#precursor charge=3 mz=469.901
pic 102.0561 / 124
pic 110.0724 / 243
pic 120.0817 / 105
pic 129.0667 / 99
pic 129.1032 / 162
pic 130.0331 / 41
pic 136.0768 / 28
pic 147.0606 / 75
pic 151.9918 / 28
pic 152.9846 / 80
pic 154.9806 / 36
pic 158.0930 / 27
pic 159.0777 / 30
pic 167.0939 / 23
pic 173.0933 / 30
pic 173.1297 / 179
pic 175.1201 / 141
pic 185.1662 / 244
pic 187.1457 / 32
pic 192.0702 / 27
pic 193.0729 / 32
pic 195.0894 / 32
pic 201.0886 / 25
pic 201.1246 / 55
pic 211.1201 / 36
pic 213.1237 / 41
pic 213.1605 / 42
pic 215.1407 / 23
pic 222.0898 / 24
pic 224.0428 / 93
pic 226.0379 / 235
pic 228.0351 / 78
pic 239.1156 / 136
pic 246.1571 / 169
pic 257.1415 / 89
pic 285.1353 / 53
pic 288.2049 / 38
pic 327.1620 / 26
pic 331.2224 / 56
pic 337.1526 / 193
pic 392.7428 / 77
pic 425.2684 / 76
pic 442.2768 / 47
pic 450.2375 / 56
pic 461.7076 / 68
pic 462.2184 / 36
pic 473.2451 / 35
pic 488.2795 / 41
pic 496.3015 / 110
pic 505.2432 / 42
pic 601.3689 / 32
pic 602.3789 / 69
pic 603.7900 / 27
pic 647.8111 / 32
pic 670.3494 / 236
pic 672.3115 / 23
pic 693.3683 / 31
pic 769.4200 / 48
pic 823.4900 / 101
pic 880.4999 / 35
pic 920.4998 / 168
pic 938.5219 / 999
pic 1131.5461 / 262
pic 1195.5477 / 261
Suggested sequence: LVADSM[Oxidation]SELDRR (0.90)
Calculated mass: 1406.6824 Da | Backbone bonds with an ion: 5 of 11 | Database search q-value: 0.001 | Observed mass: 1406.681 Da
Peak labels:
  1131.5461 y10-CH4SO
  1195.5477 y10
  185.1662 a2
  175.1201 y1
  102.0561 E immonium
  331.2224 y2
  505.2432 y8++
  213.1605 b2
  473.2451 y8-CH4SO++
  647.8111 y11++
  158.0930 y1-NH3

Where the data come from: The biological source of the sample is Bacillus subtilis subsp. subtilis str. 168. The sample: strain: 168. The protease used was trypsin. Data were collected on Q Exactive.